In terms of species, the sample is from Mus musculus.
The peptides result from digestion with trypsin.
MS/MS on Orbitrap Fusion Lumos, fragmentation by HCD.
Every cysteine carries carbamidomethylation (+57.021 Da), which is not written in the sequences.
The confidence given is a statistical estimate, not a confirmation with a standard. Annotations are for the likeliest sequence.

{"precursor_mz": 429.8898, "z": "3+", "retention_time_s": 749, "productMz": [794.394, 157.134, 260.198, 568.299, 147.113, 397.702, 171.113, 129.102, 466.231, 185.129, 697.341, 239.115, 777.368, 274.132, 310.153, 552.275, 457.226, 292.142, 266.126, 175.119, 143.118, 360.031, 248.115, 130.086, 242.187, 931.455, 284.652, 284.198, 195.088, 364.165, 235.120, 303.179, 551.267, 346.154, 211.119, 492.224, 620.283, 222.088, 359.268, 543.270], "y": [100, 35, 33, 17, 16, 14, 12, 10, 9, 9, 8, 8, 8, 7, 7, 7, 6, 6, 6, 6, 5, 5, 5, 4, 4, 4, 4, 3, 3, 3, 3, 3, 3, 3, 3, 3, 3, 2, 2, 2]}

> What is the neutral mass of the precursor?
Neutral mass: 1286.648 Da; formula: (m/z − 1.00728) × 3.

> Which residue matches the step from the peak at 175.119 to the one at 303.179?
The residue matching the gap of 128.060 is glutamine (Q), residue mass 128.059.

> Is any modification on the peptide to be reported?
Nope.

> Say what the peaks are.
* 175.119 = y1+ +R
* 303.179 = y2+ +Q
* 568.299 = y4+ +HQ
* 284.652 = y4++
* 697.341 = y5+ +E
* 794.394 = y6+ +P
* 397.702 = y6++
* 931.455 = y7+ +H
* 466.231 = y7++
* 552.275 = y9++ +AT
* 185.129 = b2+ +AL
* 551.267 = y4-NH3+
* 777.368 = y6-NH3+
* 457.226 = y7-H2O++
* 543.270 = y9-H2O++
* 157.134 = a2+
* 211.119 = int TH-CO
* 235.120 = int HP
* 239.115 = int TH
* 266.126 = int HQ
* 292.142 = int ATH-H2O
* 310.153 = int ATH
* 346.154 = int HPE-H2O
* 364.165 = int HPE
* 492.224 = int PEHQ
* 620.283 = int PEHQQ

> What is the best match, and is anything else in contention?
ALATHPEHQQR
P(correct): 99%
Other contenders: none in contention

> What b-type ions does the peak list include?
b2.

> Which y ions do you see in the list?
y1, y2, y4, y5, y6, y7 and y9.

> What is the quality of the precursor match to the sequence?
Error -0.3 ppm vs. calculated m/z 429.8899.

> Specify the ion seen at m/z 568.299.
m/z 568.299 is assigned as y4+, that is, the last 4 residues (HQQR), charge 1+.